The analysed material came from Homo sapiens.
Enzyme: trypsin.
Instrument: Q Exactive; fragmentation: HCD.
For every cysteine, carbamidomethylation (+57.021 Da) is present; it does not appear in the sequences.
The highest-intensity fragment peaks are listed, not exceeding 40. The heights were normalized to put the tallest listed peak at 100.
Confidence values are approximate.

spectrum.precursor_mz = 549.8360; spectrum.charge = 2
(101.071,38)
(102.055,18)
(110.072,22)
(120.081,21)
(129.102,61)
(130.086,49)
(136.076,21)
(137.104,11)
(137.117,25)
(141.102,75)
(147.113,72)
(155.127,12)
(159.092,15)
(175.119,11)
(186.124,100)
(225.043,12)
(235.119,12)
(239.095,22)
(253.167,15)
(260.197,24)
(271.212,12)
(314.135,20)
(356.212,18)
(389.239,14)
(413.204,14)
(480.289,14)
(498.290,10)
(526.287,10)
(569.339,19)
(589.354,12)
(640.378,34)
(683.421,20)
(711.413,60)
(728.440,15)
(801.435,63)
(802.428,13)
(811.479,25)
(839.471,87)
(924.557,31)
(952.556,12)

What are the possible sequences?
- LRGLEAAQIK [almost certain]

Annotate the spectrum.
839.471 is b8; 147.113 is y1; 129.102 is y1-18; 711.413 is b7; 130.086 is y1-17; 101.071 is imm. Q; 640.378 is b6; 924.557 is a9; 811.479 is a8; 260.197 is y2; 683.421 is a7; 569.339 is b5; 102.055 is imm. E; 356.212 is b7^2; 253.167 is b2-17; 952.556 is b9

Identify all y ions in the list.
y1 and y2.